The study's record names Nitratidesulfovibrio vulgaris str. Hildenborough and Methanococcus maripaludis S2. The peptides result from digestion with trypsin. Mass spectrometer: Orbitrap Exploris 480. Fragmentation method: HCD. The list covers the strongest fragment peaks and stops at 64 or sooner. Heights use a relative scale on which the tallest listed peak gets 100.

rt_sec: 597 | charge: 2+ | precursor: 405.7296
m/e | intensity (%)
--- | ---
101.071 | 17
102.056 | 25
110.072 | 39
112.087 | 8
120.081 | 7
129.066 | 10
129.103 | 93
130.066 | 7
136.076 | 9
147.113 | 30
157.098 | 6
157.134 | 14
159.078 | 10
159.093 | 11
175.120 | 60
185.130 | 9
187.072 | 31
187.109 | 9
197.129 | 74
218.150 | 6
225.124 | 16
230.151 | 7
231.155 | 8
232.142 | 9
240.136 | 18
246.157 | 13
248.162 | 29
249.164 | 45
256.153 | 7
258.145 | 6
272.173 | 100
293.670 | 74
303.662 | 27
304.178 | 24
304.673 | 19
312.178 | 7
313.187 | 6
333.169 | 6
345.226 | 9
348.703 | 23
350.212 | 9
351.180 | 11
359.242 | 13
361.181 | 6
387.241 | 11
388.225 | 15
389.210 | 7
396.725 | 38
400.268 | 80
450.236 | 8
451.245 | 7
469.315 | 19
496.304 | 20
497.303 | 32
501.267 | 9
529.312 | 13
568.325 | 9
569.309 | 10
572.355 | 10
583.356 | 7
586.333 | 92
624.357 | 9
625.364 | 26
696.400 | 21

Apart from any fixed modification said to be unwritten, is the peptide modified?
Yes, the peptide bears cyclisation to pyroglutamate on the N-terminus.

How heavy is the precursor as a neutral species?
809.445 Da, which is the difference m/z − 1.00728 multiplied by 2.

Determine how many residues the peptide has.
A total of 7 residues.

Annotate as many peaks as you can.
- 175.120: y1
- 272.173: y2
- 400.268: y3
- 529.312: y4
- 586.333: y5
- 293.670: y5(2+)
- 350.212: y6(2+)
- 225.124: b2
- 256.153: y4-H2O(2+)
- 568.325: y5-H2O
- 569.309: y5-NH3
- 197.129: a2
- 396.725: precursor-H2O(2+)
- 159.078: int GE-CO
- 187.072: int GE
- 230.151: int EK-CO
- 240.136: int EK-H2O
- 258.145: int EK
- 101.071: Imm-Q
- 102.056: Imm-E
- 112.087: Imm-R-NH3

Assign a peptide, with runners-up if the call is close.
[Gln->pyro-Glu]-QIGEKPR (99%)

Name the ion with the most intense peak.
m/z: 272.173 | Ion: y2 | Description: the last 2 residues (PR), charge 1+

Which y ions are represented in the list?
y1, y2, y3, y4, y5 and y6.

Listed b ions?
b2.